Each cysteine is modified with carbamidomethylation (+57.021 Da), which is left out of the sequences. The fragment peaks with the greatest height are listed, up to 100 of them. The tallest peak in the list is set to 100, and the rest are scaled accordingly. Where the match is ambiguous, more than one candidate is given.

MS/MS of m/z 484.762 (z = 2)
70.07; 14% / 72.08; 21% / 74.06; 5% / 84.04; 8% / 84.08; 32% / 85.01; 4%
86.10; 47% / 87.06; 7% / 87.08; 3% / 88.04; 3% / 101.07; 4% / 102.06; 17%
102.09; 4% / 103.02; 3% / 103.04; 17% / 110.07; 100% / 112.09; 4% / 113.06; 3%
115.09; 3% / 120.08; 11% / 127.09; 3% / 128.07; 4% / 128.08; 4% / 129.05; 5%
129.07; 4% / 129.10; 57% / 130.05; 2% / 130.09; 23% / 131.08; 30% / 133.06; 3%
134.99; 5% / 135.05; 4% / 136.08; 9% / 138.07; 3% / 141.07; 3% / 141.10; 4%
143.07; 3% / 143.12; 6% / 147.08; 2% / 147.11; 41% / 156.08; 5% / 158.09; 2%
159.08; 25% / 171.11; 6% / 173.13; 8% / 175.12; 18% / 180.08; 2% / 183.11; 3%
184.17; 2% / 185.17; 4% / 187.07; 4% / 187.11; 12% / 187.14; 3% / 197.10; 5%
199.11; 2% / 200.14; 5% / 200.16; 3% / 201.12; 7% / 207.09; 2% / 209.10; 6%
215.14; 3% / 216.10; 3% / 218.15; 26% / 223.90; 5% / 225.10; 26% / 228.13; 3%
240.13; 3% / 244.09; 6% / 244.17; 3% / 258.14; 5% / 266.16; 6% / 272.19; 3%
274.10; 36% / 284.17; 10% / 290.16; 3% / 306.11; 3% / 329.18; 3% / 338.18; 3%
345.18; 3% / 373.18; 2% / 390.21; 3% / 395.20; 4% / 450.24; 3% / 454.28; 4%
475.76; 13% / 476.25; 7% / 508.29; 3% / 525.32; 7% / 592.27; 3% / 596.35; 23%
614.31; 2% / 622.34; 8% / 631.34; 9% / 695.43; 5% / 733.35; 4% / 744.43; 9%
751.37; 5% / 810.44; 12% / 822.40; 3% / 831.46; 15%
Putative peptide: HSLGLNEAK
Confidence: 99%
Matched intensity: 53% | Source protein: Protein SSD1 (SSD1, P24276) | Species: Saccharomyces cerevisiae | Residues the ladder does not order: none
Fragment matches: 84.04 (immonium E-H2O); 84.08 (immonium K-NH3); 86.10 (immonium L/I); 87.06 (immonium N); 102.06 (immonium E); 110.07 (immonium H); 129.10 (y1-H2O); 130.09 (y1-NH3); 147.11 (y1); 197.10 (a2); 200.14 (y2-H2O); 201.12 (y2-NH3); 207.09 (b2-H2O); 218.15 (y2); 225.10 (b2); 240.13 (internal-SLG-H2O); 258.14 (internal-SLG); 329.18 (y3-H2O); 338.18 (b3); 395.20 (b4); 475.76 (precursor-H2O++); 476.25 (precursor-NH3++); 508.29 (b5); 614.31 (y6-NH3); 622.34 (b6); 631.34 (y6); 733.35 (b7-H2O); 744.43 (y7); 751.37 (b7); 822.40 (b8); 831.46 (y8)

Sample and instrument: Species in the dataset: Chlamydomonas reinhardtii and Saccharomyces cerevisiae. Experimental condition: material: cell lysate; medium: full medium with 2% glucose; extract: GFP-Trap co-immunoprecipitation, on-bead tryptic digest. enzyme=trypsin. Data were collected on Q Exactive HF. Processing: isotope clusters collapsed and converted to charge 1; other peaks left as measured.